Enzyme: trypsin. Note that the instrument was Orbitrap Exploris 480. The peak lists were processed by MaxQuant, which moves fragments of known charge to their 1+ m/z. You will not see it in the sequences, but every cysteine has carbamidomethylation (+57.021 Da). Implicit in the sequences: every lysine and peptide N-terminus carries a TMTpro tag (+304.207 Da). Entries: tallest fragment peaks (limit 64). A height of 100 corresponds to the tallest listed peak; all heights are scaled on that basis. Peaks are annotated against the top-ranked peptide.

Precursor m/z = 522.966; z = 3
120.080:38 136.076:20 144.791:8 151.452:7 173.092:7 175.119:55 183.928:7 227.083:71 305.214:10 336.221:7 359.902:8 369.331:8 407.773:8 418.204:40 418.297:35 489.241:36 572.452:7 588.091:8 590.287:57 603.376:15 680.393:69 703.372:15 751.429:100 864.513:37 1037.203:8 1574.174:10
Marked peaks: y1+ +R (175.119), y4+ +GAD (418.204), y5+ +A (489.241), y6+ +T (590.287), y7+ +L (703.372), b1+ +I (418.297), b3+ +FD (680.393), b4+ +A (751.429), b5+ +L (864.513), int TA (173.092), F immonium (120.080), whole tag (305.214)
Leading candidate: IFDALLTAGADR, 0.99
Formula: C64[13C]7H116N16[15N]2O21
Calculated mass: 1565.8738 Da
Bond coverage: 8 of 11
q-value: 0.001
Measured neutral mass: 1565.876 Da